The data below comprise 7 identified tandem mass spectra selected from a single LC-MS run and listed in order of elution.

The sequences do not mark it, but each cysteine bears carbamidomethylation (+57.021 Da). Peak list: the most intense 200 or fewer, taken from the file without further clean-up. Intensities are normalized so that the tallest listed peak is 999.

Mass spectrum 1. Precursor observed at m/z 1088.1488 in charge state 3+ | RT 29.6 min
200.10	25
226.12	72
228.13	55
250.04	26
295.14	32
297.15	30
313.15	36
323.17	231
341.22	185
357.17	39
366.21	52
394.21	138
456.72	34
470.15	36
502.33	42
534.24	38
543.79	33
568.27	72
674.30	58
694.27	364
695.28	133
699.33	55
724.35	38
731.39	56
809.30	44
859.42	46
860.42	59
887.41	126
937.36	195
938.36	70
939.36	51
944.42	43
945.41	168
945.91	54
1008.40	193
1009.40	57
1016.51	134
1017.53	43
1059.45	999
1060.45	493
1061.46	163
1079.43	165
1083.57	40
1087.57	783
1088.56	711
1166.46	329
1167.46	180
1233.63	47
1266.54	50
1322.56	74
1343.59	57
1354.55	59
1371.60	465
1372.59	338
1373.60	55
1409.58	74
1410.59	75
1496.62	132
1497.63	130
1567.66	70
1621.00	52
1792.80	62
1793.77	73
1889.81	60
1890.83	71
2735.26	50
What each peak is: 200.10 -> QA internal, 226.12 -> PQ internal, 295.14 -> PTN-H2O internal, 297.15 -> PQA internal, 313.15 -> PTN internal, 323.17 -> PPQ internal, 394.21 -> PPQA internal, 534.24 -> y5, 674.30 -> b5, 694.27 -> y6, 695.28 -> y6 isotope, 809.30 -> y7, 887.41 -> b8, 937.36 -> y9, 938.36 -> y9 isotope, 939.36 -> y9 2nd isotope, 944.42 -> b9, 945.41 -> y20^2+, 945.91 -> y20^2+ isotope, 1008.40 -> y10, 1009.40 -> y10 isotope, 1059.45 -> b10, 1060.45 -> b10 isotope, 1061.46 -> b10 2nd isotope, 1079.43 -> y11, 1166.46 -> y12, 1167.46 -> y12 isotope, 1322.56 -> y14, 1343.59 -> a13, 1354.55 -> b13-NH3, 1371.60 -> b13, 1372.59 -> b13 isotope, 1373.60 -> b13 2nd isotope, 1409.58 -> y15, 1410.59 -> y15 isotope, 1496.62 -> y16, 1567.66 -> y17, 1792.80 -> y19, 1889.81 -> y20
Call: CLERDAAAGDPTNPPQASSGVSAAGADCGAACR at M+2
Match confidence: secure, 99%

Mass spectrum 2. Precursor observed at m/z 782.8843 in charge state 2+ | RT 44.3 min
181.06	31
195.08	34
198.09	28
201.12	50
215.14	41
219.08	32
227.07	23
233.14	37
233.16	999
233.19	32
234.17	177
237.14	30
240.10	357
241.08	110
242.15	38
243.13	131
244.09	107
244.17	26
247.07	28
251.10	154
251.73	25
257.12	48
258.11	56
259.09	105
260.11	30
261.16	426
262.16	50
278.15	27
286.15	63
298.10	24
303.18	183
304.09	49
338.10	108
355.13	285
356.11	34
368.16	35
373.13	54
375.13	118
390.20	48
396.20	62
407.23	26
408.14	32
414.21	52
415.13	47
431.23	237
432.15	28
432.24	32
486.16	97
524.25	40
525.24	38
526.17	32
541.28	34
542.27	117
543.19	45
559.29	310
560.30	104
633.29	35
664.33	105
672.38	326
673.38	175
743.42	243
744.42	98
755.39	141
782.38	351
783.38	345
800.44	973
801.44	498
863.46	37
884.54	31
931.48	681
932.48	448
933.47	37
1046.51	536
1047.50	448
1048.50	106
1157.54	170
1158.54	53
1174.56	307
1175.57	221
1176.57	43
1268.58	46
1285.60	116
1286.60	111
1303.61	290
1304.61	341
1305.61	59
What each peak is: 215.14 -> LE-CO internal, 219.08 -> DM-CO internal, 233.16 -> a2, 234.17 -> a2 isotope, 240.10 -> EQ-H2O internal, 242.15 -> LQ internal, 243.13 -> LE internal, 244.09 -> QD internal, 247.07 -> DM internal, 257.12 -> QQ internal, 258.11 -> EQ internal, 260.11 -> MGA internal, 261.16 -> b2, 262.16 -> b2 isotope, 286.15 -> y2-NH3, 303.18 -> y2, 304.09 -> DMG internal, 355.13 -> EQD-H2O internal, 373.13 -> EQD internal, 375.13 -> QDM internal, 390.20 -> b3, 414.21 -> y3-NH3, 431.23 -> y3, 432.24 -> y3 isotope, 542.27 -> y4-NH3, 559.29 -> y4, 560.30 -> y4 isotope, 633.29 -> b5, 672.38 -> y5, 673.38 -> y5 isotope, 743.42 -> y6, 744.42 -> y6 isotope, 782.38 -> precursor^2+, 800.44 -> y7, 801.44 -> y7 isotope, 931.48 -> y8, 932.48 -> y8 isotope, 1046.51 -> y9, 1047.50 -> y9 isotope, 1048.50 -> y9 2nd isotope, 1157.54 -> y10-NH3, 1158.54 -> y10-NH3 isotope, 1174.56 -> y10, 1175.57 -> y10 isotope, 1285.60 -> y11-H2O, 1286.60 -> y11-H2O isotope, 1303.61 -> y11, 1304.61 -> y11 isotope, 1305.61 -> y11 2nd isotope
Call: FLEQDMGALQQQR at M+1
Match confidence: secure, 99%

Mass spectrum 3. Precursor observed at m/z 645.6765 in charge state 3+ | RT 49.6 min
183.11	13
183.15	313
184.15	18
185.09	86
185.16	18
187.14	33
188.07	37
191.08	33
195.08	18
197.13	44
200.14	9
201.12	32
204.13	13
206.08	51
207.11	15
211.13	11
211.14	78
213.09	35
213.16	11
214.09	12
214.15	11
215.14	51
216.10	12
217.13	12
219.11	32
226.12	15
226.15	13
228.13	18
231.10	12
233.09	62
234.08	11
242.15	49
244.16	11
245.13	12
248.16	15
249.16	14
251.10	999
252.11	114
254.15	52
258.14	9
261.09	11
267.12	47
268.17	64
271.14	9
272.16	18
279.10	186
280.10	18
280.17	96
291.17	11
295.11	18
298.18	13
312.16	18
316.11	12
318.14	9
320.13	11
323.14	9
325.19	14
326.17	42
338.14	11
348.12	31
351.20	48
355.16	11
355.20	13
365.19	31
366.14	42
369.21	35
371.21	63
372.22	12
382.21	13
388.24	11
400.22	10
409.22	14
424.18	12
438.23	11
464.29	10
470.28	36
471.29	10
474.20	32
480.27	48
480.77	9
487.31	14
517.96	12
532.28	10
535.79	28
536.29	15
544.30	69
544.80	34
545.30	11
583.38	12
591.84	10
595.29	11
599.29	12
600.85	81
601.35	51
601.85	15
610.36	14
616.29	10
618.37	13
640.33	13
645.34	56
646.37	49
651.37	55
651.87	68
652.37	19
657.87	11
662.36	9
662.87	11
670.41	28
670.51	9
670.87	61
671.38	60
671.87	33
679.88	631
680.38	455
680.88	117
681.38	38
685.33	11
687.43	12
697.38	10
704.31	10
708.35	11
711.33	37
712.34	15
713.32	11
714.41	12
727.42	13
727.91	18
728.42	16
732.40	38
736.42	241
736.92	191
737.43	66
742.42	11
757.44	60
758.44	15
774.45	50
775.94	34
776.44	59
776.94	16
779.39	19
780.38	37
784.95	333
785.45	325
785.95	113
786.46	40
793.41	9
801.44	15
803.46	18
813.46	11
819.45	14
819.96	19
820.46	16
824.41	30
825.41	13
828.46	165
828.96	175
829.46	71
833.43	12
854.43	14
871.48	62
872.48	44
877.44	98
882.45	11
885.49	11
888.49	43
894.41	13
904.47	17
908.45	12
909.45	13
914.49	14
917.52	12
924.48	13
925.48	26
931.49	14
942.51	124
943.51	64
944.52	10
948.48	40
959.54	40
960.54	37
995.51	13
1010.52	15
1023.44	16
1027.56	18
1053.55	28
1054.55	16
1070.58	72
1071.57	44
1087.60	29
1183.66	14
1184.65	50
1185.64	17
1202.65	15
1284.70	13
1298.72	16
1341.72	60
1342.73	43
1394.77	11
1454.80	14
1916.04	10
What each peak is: 183.11 -> SI-H2O internal, 183.15 -> PI-CO internal, 184.15 -> PI-CO internal isotope, 185.09 -> SP internal, 185.16 -> IV-CO internal, 187.14 -> TL-CO internal, 197.13 -> TL-H2O internal, 201.12 -> SI internal, 211.14 -> PI internal, 213.16 -> IV internal, 214.15 -> LQ-CO internal, 215.14 -> TL internal, 242.15 -> LQ internal, 251.10 -> a2, 252.11 -> a2 isotope, 254.15 -> IGT-H2O internal, 261.09 -> b2-H2O, 268.17 -> PIG internal, 272.16 -> IGT internal, 279.10 -> b2, 280.10 -> b2 isotope, 280.17 -> SPI-H2O internal, 298.18 -> SPI internal, 338.14 -> a3, 348.12 -> b3-H2O, 355.20 -> SPIG internal, 366.14 -> b3, 369.21 -> PIGT internal, 371.21 -> y3-NH3, 372.22 -> y3-NH3 isotope, 388.24 -> y3, 400.22 -> GTLQ internal, 470.28 -> y4-NH3, 471.29 -> y4-NH3 isotope, 480.27 -> y9^2+, 480.77 -> y9^2+ isotope, 487.31 -> y4, 535.79 -> y10-NH3^2+, 536.29 -> y10-NH3^2+ isotope, 544.30 -> y10^2+, 544.80 -> y10^2+ isotope, 545.30 -> y10^2+ 2nd isotope, 583.38 -> y5-NH3, 591.84 -> y11-H2O^2+, 600.85 -> y11^2+, 601.35 -> y11^2+ isotope, 601.85 -> y11^2+ 2nd isotope, 645.34 -> precursor^3+, 651.37 -> y12^2+, 651.87 -> y12^2+ isotope, 652.37 -> y12^2+ 2nd isotope, 670.41 -> y6-NH3, 670.87 -> y13-H2O^2+, 671.38 -> y13-H2O^2+ isotope, 679.88 -> y13^2+, 680.38 -> y13^2+ isotope, 680.88 -> y13^2+ 2nd isotope, 681.38 -> y13^2+ 3rd isotope, 687.43 -> y6, 727.42 -> y14-H2O^2+, 727.91 -> y14-NH3^2+, 728.42 -> y14-NH3^2+ isotope, 736.42 -> y14^2+, 736.92 -> y14^2+ isotope, 737.43 -> y14^2+ 2nd isotope, 757.44 -> y7-NH3, 758.44 -> y7-NH3 isotope, 774.45 -> y7, 775.94 -> y15-H2O^2+, 776.44 -> y15-NH3^2+, 776.94 -> y15-NH3^2+ isotope, 784.95 -> y15^2+, 785.45 -> y15^2+ isotope, 785.95 -> y15^2+ 2nd isotope, 819.45 -> y16-H2O^2+, 819.96 -> y16-NH3^2+, 828.46 -> y16^2+, 828.96 -> y16^2+ isotope, 829.46 -> y16^2+ 2nd isotope, 871.48 -> y8-NH3, 872.48 -> y8-NH3 isotope, 942.51 -> y9-NH3, 943.51 -> y9-NH3 isotope, 944.52 -> y9-NH3 2nd isotope, 959.54 -> y9, 960.54 -> y9 isotope, 1070.58 -> y10-NH3, 1071.57 -> y10-NH3 isotope, 1087.60 -> y10, 1183.66 -> y11-NH3, 1284.70 -> y12-NH3, 1341.72 -> y13-NH3, 1342.73 -> y13-NH3 isotope, 1454.80 -> y14-NH3
Call: DYSPIGTLQANSSIVGRR at M+1
Match confidence: secure, 99%

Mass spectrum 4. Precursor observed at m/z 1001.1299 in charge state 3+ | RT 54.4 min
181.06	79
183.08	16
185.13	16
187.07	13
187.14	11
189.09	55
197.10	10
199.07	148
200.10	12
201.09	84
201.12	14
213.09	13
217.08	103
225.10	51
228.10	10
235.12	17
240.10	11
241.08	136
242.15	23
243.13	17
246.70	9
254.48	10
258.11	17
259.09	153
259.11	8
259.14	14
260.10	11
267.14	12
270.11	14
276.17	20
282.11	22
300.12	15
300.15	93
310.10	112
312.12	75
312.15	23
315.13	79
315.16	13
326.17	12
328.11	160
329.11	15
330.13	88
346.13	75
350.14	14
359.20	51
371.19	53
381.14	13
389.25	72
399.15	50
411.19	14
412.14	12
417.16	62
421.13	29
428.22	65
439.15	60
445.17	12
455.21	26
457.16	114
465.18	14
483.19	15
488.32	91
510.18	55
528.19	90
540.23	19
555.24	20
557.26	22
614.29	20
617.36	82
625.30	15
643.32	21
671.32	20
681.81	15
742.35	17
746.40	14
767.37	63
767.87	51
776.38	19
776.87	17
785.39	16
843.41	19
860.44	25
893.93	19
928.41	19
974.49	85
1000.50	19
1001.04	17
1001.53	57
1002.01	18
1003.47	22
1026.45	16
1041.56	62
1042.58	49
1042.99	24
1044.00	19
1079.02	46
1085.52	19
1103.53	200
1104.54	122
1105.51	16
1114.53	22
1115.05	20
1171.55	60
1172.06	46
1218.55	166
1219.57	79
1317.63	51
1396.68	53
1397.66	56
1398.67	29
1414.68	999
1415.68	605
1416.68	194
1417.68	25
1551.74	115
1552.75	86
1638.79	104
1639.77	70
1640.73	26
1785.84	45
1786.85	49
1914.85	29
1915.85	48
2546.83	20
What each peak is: 183.08 -> EA-H2O internal, 185.13 -> AL internal, 187.07 -> DA internal, 189.09 -> a2, 197.10 -> SH-CO internal, 199.07 -> b2-H2O, 200.10 -> AAG internal, 201.09 -> EA internal, 217.08 -> b2, 225.10 -> SH internal, 235.12 -> HP internal, 241.08 -> EE-H2O internal, 242.15 -> AGI internal, 243.13 -> IE internal, 258.11 -> DAA internal, 259.09 -> EE internal, 259.14 -> y2-NH3, 260.10 -> EE internal isotope, 276.17 -> y2, 300.15 -> ALD internal, 312.12 -> EEA-H2O internal, 312.15 -> PVD internal, 315.13 -> DAAG internal, 328.11 -> b3-H2O, 330.13 -> EEA internal, 346.13 -> b3, 371.19 -> ALDA internal, 389.25 -> y3, 417.16 -> SEEA internal, 457.16 -> b4-H2O, 488.32 -> y4, 528.19 -> b5-H2O, 555.24 -> PVDEN internal, 617.36 -> y5, 746.40 -> y6, 767.37 -> y13-H2O^2+, 767.87 -> y13-H2O^2+ isotope, 776.38 -> y13^2+, 843.41 -> y7-NH3, 860.44 -> y7, 974.49 -> y8, 1042.99 -> y18^2+, 1085.52 -> y9-H2O, 1103.53 -> y9, 1104.54 -> y9 isotope, 1105.51 -> y20-NH3^2+, 1171.55 -> y21^2+, 1172.06 -> y21^2+ isotope, 1218.55 -> y10, 1219.57 -> y22-NH3^2+, 1317.63 -> y11, 1396.68 -> y12-H2O, 1397.66 -> y12-NH3, 1414.68 -> y12, 1415.68 -> y12 isotope, 1416.68 -> y12 2nd isotope, 1417.68 -> y12 3rd isotope, 1551.74 -> y13, 1552.75 -> y13 isotope, 1638.79 -> y14, 1785.84 -> y15, 1786.85 -> y15 isotope
Call: ESEEALDAAGIEFSHPVDENNEEVLTR at M+1
Match confidence: secure, 98%

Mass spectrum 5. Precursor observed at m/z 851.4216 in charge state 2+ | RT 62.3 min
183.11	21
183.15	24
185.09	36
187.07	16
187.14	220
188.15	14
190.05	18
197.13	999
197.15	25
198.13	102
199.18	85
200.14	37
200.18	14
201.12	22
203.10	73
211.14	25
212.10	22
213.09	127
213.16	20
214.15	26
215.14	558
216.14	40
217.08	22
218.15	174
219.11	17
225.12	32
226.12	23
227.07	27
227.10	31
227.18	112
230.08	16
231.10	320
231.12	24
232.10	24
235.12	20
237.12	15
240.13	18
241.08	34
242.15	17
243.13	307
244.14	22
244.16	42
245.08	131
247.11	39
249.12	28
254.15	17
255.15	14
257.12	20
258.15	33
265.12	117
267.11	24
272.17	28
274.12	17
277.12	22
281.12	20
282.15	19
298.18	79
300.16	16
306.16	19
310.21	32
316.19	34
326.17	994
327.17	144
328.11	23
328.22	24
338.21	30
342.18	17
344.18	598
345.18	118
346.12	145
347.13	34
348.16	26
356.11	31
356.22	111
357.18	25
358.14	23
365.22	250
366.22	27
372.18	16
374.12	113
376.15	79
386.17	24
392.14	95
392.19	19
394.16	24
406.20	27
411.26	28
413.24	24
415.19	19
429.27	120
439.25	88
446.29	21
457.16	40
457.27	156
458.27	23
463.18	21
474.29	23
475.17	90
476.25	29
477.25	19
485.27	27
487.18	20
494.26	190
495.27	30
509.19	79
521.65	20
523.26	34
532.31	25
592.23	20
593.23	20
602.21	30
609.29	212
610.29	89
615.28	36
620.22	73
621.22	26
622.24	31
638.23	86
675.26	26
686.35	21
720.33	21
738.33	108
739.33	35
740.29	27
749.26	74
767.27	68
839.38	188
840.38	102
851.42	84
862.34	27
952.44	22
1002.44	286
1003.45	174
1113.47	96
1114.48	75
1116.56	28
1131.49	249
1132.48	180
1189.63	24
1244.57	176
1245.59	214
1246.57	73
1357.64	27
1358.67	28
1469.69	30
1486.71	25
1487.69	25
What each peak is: 187.14 -> a2, 188.15 -> a2 isotope, 197.13 -> b2-H2O, 198.13 -> b2-H2O isotope, 199.18 -> II-CO internal, 200.14 -> y2-H2O, 200.18 -> II-CO internal isotope, 201.12 -> y2-NH3, 203.10 -> TE-CO internal, 213.09 -> TE-H2O internal, 215.14 -> b2, 216.14 -> b2 isotope, 217.08 -> ED-CO internal, 218.15 -> y2, 219.11 -> FA internal, 225.12 -> EI-H2O internal, 227.07 -> ED-H2O internal, 227.18 -> II internal, 231.10 -> TE internal, 232.10 -> TE internal isotope, 237.12 -> YT-CO internal, 243.13 -> EI internal, 244.14 -> EI internal isotope, 245.08 -> ED internal, 247.11 -> YT-H2O internal, 249.12 -> EF-CO internal, 265.12 -> YT internal, 277.12 -> EF internal, 316.19 -> a3, 326.17 -> b3-H2O, 327.17 -> b3-H2O isotope, 328.11 -> TED-H2O internal, 338.21 -> EII-H2O internal, 344.18 -> b3, 345.18 -> b3 isotope, 346.12 -> TED internal, 347.13 -> TED internal isotope, 348.16 -> EFA internal, 356.11 -> EDE-H2O internal, 356.22 -> EII internal, 365.22 -> y3, 366.22 -> y3 isotope, 374.12 -> EDE internal, 376.15 -> EYT-H2O internal, 392.14 -> DEF internal, 394.16 -> EYT internal, 429.27 -> a4, 439.25 -> b4-H2O, 457.27 -> b4, 458.27 -> b4 isotope, 463.18 -> DEFA internal, 475.17 -> TEDE internal, 476.25 -> y4-H2O, 477.25 -> y4-H2O isotope, 494.26 -> y4, 495.27 -> y4 isotope, 509.19 -> YTED internal, 609.29 -> y5, 610.29 -> y5 isotope, 720.33 -> y6-H2O, 738.33 -> y6, 839.38 -> y7, 840.38 -> y7 isotope, 1002.44 -> y8, 1003.45 -> y8 isotope, 1113.47 -> y9-H2O, 1114.48 -> y9-H2O isotope, 1131.49 -> y9, 1132.48 -> y9 isotope, 1244.57 -> y10, 1357.64 -> y11
Call: LTEIIEYTEDEFAK at M+1
Match confidence: secure, 99%

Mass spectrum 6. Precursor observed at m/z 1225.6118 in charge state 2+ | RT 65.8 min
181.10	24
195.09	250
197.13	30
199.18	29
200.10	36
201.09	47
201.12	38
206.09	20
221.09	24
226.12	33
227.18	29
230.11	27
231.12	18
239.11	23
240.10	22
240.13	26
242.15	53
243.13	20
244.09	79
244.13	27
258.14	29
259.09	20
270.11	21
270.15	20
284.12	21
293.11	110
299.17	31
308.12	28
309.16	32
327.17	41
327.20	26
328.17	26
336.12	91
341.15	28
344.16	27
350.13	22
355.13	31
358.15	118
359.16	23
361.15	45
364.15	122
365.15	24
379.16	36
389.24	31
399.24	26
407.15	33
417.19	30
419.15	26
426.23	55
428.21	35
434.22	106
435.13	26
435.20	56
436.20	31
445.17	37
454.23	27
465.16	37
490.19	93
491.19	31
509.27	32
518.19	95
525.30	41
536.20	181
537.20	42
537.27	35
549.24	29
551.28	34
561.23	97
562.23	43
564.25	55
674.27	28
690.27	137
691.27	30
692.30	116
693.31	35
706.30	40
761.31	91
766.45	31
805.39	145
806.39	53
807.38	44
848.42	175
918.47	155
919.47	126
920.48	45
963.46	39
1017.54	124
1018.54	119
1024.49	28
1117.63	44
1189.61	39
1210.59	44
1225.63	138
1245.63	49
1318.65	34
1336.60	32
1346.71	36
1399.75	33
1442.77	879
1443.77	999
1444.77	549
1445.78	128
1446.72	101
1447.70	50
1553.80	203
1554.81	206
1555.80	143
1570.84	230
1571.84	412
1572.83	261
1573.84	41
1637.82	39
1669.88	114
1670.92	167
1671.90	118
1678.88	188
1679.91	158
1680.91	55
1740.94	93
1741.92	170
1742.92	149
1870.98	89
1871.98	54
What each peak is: 226.12 -> b3-H2O, 244.09 -> AN[Deamidated]G internal, 244.13 -> b3, 299.17 -> AVQ internal, 309.16 -> QPT-H2O internal, 327.17 -> QPT internal, 327.20 -> QVV internal, 336.12 -> N[Deamidated]GY internal, 341.15 -> b4-H2O, 364.15 -> YEA internal, 365.15 -> YEA internal isotope, 407.15 -> AN[Deamidated]GY internal, 417.19 -> y3-H2O, 426.23 -> VQPT internal, 428.21 -> EAVQ internal, 435.20 -> y3, 436.20 -> y3 isotope, 465.16 -> N[Deamidated]GYE internal, 525.30 -> PTQVV internal, 561.23 -> b6-H2O, 562.23 -> b6-H2O isotope, 564.25 -> y4, 690.27 -> b7-H2O, 691.27 -> b7-H2O isotope, 692.30 -> y5, 693.31 -> y5 isotope, 761.31 -> b8-H2O, 805.39 -> y6, 806.39 -> y6 isotope, 807.38 -> y6 2nd isotope, 918.47 -> y7, 919.47 -> y7 isotope, 920.48 -> y7 2nd isotope, 1017.54 -> y8, 1018.54 -> y8 isotope, 1442.77 -> y12, 1443.77 -> y12 isotope, 1444.77 -> y12 2nd isotope, 1445.78 -> y12 3rd isotope, 1553.80 -> y13-NH3, 1554.81 -> y13-NH3 isotope, 1570.84 -> y13, 1571.84 -> y13 isotope, 1669.88 -> y14, 1740.94 -> y15
Call: ATAN[Deamidated]GYEAVQPTQVVLLQEMER at M+2
Match confidence: probable, 90%

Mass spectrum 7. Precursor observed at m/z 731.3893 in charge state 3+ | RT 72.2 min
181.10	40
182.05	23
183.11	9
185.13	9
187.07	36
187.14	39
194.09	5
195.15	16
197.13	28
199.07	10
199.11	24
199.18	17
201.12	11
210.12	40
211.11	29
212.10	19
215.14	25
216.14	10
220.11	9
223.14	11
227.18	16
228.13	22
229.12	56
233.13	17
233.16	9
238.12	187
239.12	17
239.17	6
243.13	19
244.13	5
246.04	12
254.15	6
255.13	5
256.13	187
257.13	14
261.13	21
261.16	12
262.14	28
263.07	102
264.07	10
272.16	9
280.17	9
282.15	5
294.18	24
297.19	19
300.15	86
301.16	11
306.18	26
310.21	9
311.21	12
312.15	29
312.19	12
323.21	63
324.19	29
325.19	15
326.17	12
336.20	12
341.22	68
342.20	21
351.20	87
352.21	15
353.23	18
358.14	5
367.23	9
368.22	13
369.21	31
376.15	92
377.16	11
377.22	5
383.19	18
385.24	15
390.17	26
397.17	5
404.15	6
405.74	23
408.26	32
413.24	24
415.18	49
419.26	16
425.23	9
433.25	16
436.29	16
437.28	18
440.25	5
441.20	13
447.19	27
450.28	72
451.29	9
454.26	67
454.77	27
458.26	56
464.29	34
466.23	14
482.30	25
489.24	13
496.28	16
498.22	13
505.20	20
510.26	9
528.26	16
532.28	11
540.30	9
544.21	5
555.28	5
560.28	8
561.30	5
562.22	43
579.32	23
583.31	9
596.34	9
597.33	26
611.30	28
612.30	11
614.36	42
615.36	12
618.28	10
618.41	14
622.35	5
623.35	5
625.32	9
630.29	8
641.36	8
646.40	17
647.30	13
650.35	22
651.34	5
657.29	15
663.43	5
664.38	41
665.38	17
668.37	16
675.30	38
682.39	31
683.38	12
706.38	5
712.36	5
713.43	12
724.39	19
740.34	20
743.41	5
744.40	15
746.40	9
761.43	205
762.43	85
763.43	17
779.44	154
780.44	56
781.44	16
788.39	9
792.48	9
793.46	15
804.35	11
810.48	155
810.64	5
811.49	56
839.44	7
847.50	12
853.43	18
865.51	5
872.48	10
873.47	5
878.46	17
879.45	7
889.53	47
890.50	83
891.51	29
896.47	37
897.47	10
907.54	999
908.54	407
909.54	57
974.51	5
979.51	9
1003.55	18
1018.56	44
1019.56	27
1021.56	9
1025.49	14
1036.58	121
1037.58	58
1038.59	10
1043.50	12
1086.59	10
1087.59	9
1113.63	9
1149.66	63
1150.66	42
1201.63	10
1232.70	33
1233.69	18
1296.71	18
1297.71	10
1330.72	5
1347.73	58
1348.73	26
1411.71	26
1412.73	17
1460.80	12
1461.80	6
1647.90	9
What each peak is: 181.10 -> PT-H2O internal, 185.13 -> AL internal, 187.07 -> DA internal, 187.14 -> TL-CO internal, 197.13 -> PV internal, 199.11 -> PT internal, 199.18 -> LL-CO internal, 201.12 -> LD-CO internal, 215.14 -> TL internal, 227.18 -> LL internal, 228.13 -> a3, 229.12 -> LD internal, 233.13 -> M[Oxidation]L-CO internal, 238.12 -> b3-H2O, 239.12 -> b3-H2O isotope, 243.13 -> LE internal, 244.13 -> y2-H2O, 256.13 -> b3, 257.13 -> b3 isotope, 261.13 -> M[Oxidation]L internal, 262.14 -> y2, 263.07 -> DM[Oxidation] internal, 264.07 -> DM[Oxidation] internal isotope, 294.18 -> PPV internal, 300.15 -> LDA internal, 301.16 -> LDA internal isotope, 312.15 -> PVD internal, 312.19 -> PTL internal, 341.22 -> a4, 351.20 -> b4-H2O, 352.21 -> b4-H2O isotope, 353.23 -> PVR internal, 369.21 -> b4, 376.15 -> LDM[Oxidation] internal, 377.16 -> LDM[Oxidation] internal isotope, 390.17 -> M[Oxidation]LE internal, 405.74 -> y7^2+, 413.24 -> LLDA internal, 415.18 -> DALD internal, 440.25 -> y4-H2O, 447.19 -> ALDM[Oxidation] internal, 450.28 -> PPVR internal, 451.29 -> PPVR internal isotope, 458.26 -> y4, 464.29 -> b5-H2O, 482.30 -> b5, 489.24 -> LDM[Oxidation]L internal, 505.20 -> DM[Oxidation]LE internal, 540.30 -> PTLLD internal, 579.32 -> b6-H2O, 597.33 -> b6, 614.36 -> y5, 615.36 -> y5 isotope, 646.40 -> PPVRPV internal, 650.35 -> b7-H2O, 664.38 -> PVRPVD internal, 668.37 -> b7, 713.43 -> y6, 792.48 -> y7-H2O, 793.46 -> y7-NH3, 810.48 -> y7, 811.49 -> y7 isotope, 878.46 -> b9-H2O, 889.53 -> y8-H2O, 890.50 -> y8-NH3, 891.51 -> y8-NH3 isotope, 896.47 -> b9, 897.47 -> b9 isotope, 907.54 -> y8, 908.54 -> y8 isotope, 909.54 -> y8 2nd isotope, 979.51 -> b10-CH4SO, 1018.56 -> y9-H2O, 1019.56 -> y9-H2O isotope, 1025.49 -> b10-H2O, 1036.58 -> y9, 1037.58 -> y9 isotope, 1038.59 -> y9 2nd isotope, 1043.50 -> b10, 1149.66 -> y10, 1150.66 -> y10 isotope, 1232.70 -> y11-CH4SO, 1233.69 -> y11-CH4SO isotope, 1296.71 -> y11, 1297.71 -> y11 isotope, 1347.73 -> y12-CH4SO, 1348.73 -> y12-CH4SO isotope, 1411.71 -> y12, 1460.80 -> y13-CH4SO, 1461.80 -> y13-CH4SO isotope
Call: GPTLLDALDM[Oxidation]LEPPVRPVDK
Match confidence: secure, 99%

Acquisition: Species of origin: Leishmania mexicana MHOM/GT/2001/U1103. Conditions of this sample: strain: MHOM/GT/2001/U1103 Cas9 T7; material: flagellar skeletons (axonemes) of promastigotes; genotype: parental (Cas9 T7); extract: detergent- and salt-insoluble flagellar skeleton fraction. Enzymatic digestion was performed using trypsin. How were the spectra acquired? On Q Exactive, using HCD.